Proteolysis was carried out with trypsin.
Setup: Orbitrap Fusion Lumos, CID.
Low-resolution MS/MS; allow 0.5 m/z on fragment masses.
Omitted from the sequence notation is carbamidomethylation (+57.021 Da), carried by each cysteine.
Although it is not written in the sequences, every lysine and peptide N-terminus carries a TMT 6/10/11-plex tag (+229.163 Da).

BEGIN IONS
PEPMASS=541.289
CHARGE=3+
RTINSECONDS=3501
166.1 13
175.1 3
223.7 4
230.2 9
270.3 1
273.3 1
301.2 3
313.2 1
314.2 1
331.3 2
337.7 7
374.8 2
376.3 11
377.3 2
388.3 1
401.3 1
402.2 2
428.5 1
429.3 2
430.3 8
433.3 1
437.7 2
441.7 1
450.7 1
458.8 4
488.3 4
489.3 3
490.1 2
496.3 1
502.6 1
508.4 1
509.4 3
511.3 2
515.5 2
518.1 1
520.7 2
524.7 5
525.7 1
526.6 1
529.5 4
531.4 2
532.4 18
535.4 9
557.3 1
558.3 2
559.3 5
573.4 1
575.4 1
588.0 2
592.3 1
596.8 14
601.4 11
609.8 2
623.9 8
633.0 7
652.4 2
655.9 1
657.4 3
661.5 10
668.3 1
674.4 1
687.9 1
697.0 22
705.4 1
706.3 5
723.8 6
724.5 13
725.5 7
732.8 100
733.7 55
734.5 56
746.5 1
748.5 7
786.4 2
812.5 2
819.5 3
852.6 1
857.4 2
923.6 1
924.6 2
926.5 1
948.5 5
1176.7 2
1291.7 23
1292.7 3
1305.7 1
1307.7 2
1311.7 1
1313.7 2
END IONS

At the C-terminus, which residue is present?
Arginine, symbol R.

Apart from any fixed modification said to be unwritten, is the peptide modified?
Nope.

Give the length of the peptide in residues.
Length: 12 residues.

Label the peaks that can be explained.
b(10) (1291.7) | y(2)²⁺ (166.1) | b(11)²⁺ (724.5) | b(4) (601.4) | precursor-H2O³⁺ (535.4) | y(5)²⁺ (337.7) | b(5) (748.5) | b(7) (948.5) | b(3) (488.3) | y(3)²⁺ (223.7) | y(5)-NH3 (657.4) | b(10) 13C (1292.7) | y(1) (175.1) | b(6) (819.5) | y(6)-NH3 (786.4) | y(4)-NH3 (558.3) | b(8)-H2O²⁺ (515.5)

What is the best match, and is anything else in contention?
#1 GNSLFAEVEDRR, 0.99